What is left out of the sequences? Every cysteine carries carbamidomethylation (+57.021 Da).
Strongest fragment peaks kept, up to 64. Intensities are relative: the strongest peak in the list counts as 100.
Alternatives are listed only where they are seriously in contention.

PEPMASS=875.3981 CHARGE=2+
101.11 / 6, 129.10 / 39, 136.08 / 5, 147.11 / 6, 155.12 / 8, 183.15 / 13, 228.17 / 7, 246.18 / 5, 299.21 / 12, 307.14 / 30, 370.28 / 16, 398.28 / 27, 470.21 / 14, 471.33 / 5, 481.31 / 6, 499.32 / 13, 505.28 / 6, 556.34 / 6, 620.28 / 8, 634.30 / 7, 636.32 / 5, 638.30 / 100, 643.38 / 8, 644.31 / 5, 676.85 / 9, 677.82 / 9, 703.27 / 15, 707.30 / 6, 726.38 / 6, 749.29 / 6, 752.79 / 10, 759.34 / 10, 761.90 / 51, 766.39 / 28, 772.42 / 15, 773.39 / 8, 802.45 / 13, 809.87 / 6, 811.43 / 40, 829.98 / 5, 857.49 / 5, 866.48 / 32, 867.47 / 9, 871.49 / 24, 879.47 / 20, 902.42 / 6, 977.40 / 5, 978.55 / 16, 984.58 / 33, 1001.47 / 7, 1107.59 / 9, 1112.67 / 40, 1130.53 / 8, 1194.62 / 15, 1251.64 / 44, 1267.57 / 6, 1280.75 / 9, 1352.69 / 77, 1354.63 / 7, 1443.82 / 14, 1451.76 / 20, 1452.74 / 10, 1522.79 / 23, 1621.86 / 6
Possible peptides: {"MTYSHEVEHMCVVK": "90%"}
Theoretical neutral mass: 1748.7684 Da
Precursor error: +7.5 ppm
Share of listed intensity explained: 17%
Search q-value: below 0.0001
Neutral mass: 1748.782 Da
Stretches of unproven order: none
Fragment annotation: [(101.11, "immonium K"), (129.10, "y1-H2O"), (136.08, "immonium Y"), (147.11, "y1"), (246.18, "y2"), (505.28, "y4"), (634.30, "y10++"), (636.32, "y5"), (677.82, "y11++"), (703.27, "b11++"), (749.29, "b6"), (752.79, "b12++"), (759.34, "y12++"), (809.87, "y13++"), (902.42, "y7"), (977.40, "b8"), (1001.47, "y8"), (1130.53, "y9"), (1267.57, "y10"), (1354.63, "y11")]
Looks chimeric with: KVAVTGSEVLKPAYCK, 2+, precursor 875.48. Ions: b2 228.17, b3 299.21, y2 307.14, b4 398.28, y3 470.21, b5 499.32, b6 556.34, y5 638.30, b7 643.38, y6 766.39, b8 772.42, b9 871.49, y7 879.47, b10 984.58, b11 1112.67, y10 1194.62, y11 1251.64, b13 1280.75, y12 1352.69, b14 1443.82, y13 1451.76, y14 1522.79, y15 1621.86

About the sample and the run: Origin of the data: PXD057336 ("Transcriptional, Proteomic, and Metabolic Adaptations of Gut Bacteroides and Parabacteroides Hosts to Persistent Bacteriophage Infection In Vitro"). Enzymatic digestion was performed using trypsin. Setup: Orbitrap Exploris 480, HCD.